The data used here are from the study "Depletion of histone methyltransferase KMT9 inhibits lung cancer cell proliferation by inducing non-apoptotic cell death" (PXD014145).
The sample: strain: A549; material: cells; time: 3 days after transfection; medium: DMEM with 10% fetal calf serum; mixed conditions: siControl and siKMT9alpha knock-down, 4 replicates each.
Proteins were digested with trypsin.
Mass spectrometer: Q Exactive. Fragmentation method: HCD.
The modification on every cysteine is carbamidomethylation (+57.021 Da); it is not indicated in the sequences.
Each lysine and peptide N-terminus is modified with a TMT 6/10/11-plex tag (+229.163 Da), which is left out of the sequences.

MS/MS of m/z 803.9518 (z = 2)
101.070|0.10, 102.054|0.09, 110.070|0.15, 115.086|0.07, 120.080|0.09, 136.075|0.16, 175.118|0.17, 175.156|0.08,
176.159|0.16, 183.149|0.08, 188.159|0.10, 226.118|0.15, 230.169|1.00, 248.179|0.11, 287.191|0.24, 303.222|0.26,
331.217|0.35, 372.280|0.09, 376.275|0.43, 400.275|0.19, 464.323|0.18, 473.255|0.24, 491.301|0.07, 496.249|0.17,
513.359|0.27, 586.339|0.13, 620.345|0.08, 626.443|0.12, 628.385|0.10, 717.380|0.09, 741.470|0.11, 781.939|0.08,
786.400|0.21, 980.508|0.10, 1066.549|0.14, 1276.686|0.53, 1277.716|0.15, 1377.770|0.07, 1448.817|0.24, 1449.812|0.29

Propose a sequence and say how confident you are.
1) TPISLLQEYGTR: confident

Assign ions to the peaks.
| m/z | ion |
|---|---|
| 101.070 | immonium Q |
| 102.054 | immonium E |
| 136.075 | immonium Y |
| 175.118 | y1 |
| 230.169 | whole tag |
| 303.222 | a1 |
| 331.217 | b1 |
| 400.275 | a2 |
| 496.249 | y4 |
| 513.359 | a3 |
| 628.385 | b4 |
| 741.470 | b5 |
| 1066.549 | y9 |
| 1276.686 | y11 |

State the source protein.
RISC-loading complex subunit TARBP2 (TARBP2, Q15633), residues 30 to 41.